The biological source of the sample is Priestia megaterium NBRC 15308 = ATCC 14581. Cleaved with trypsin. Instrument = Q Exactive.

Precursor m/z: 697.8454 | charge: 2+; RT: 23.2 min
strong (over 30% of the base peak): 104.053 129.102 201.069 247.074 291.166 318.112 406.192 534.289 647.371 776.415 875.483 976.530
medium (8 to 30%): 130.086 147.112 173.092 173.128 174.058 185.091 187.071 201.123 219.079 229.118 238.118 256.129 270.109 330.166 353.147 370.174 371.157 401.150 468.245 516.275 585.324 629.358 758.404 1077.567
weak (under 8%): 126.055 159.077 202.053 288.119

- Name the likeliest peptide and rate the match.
  MDATTVELKDGSK
Estimated probability: 0.99

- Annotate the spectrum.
  247.07 → b2
318.11 → b3
129.10 → y1-H2O
647.37 → y6
776.42 → y7
291.17 → y3
104.05 → imm. M
406.19 → y4
875.48 → y8
976.53 → y9
534.29 → y5
758.40 → y7-H2O
270.11 → DAT-H2O internal
219.08 → a2
130.09 → y1-NH3
147.11 → y1
173.13 → TV-CO internal
201.12 → TV internal
173.09 → AT internal
516.28 → y5-H2O
187.07 → DA internal
229.12 → VE internal
330.17 → TVE internal
401.15 → b4-H2O
629.36 → y6-H2O
288.12 → DAT internal
159.08 → DA-CO internal

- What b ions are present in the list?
  b2 and b3.

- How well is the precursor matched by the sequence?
  Theoretical m/z = 697.8452, thus error = +0.3 ppm.

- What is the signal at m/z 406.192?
  m/z 406.192: y4, the last 4 residues (DGSK), charge 1+.